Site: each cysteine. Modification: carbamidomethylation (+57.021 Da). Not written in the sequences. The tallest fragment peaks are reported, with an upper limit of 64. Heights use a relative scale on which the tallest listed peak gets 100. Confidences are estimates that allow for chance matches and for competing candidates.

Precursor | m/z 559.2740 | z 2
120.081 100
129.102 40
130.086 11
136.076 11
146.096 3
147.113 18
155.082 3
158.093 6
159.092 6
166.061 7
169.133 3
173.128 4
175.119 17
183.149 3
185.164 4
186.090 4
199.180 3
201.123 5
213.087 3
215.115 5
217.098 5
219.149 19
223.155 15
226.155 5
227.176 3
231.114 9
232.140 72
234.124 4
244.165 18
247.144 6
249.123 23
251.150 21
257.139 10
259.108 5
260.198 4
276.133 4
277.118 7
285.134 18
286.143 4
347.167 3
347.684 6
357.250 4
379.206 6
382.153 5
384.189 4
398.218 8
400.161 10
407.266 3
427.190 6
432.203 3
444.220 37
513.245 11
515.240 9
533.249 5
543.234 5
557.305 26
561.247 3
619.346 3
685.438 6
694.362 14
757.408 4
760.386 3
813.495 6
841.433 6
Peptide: EFFHLPDGR (99%)
Theoretical neutral mass: 1116.5352 Da
Matched intensity: 60%
Cleavages seen: 7 of 8
Precursor neutral mass: 1116.533 Da
Peptide ends: one end was not made by the enzyme
Residues the ladder does not order: E1-F2
Matched peaks:
120.081  immonium F
232.140  y2
444.220  y4
557.305  y5
249.123  a2
251.150  internal HL
285.134  internal FH
175.119  y1
223.155  internal HL-CO
694.362  y6
257.139  internal FH-CO
398.218  internal FHL
277.118  b2
158.093  y1-NH3
841.433  y7
347.684  y6++
427.190  y4-NH3
543.234  b4-H2O
259.108  b2-H2O
215.115  y2-NH3
533.249  a4
561.247  b4
432.203  internal FFH
213.087  internal PD
347.167  y3

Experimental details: enzyme=trypsin. Data acquired on Q Exactive.